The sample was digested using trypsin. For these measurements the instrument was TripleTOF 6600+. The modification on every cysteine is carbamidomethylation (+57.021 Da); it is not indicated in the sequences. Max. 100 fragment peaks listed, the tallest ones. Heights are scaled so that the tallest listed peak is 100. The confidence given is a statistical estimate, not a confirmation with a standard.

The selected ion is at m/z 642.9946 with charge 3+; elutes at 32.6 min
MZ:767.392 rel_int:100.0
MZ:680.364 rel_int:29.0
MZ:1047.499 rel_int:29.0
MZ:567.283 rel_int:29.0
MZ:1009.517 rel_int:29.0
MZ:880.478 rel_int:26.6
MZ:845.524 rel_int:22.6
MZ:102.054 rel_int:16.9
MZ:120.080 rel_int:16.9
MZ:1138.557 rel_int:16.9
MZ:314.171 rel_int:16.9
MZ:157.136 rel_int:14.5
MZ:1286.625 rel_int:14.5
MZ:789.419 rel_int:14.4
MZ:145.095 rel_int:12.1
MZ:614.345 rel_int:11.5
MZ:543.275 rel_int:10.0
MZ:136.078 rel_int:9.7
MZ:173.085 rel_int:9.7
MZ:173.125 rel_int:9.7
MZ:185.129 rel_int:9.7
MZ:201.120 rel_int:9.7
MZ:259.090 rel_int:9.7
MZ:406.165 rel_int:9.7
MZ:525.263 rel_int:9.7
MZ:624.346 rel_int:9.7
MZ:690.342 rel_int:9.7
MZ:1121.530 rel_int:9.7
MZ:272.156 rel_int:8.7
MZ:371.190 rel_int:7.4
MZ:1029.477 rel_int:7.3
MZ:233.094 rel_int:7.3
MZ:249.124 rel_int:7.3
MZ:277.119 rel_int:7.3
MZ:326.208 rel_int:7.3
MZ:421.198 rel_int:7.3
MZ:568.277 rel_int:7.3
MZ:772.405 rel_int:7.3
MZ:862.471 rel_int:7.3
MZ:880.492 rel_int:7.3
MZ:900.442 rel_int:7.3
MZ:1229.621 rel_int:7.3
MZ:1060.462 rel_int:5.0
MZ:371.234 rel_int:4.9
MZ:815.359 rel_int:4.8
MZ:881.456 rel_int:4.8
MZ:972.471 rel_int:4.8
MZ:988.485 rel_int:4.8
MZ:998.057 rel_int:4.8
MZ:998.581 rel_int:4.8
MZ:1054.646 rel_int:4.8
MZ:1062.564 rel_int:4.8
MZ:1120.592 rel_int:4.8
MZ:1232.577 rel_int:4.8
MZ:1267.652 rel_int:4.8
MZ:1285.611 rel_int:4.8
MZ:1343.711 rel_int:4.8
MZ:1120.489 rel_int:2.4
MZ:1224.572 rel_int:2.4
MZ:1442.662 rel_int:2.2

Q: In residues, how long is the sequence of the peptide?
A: Residues: 17.

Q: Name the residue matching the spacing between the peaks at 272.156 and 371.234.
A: Peak-to-peak difference 99.078; matches valine (V), residue mass 99.068.

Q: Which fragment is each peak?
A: 567.283 [y4], 680.364 [y5 +L], 767.392 [y6 +S], 880.478 [y7 +I], 1009.517 [y8 +E], 1138.557 [y9 +E], 1285.611 [y10 +F], 272.156 [b3 +TAV], 371.234 [b4 +V], 543.275 [b6 +DG], 789.419 [b8 +VF], 1047.499 [b10 +EE], 862.471 [y7-H2O], 1121.530 [y9-NH3], 525.263 [b6-H2O], 624.346 [b7-H2O], 900.442 [b9-H2O], 1029.477 [b10-H2O], 1229.621 [b12-H2O], 145.095 [a2], 249.124 [int(FE-CO)], 259.090 [int(EE)], 277.119 [int(FE)], 314.171 [int(VVD)], 371.190 [int(LEQ)], 102.054 [Imm-E], 120.080 [Imm-F], 136.078 [Imm-Y]

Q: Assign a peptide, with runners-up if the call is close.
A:
- TAVVDGVFEEISLEQYK [0.99]

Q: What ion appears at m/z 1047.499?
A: Assignment for m/z 1047.499: b10, i.e. the first 10 residues (TAVVDGVFEE), charge 1+.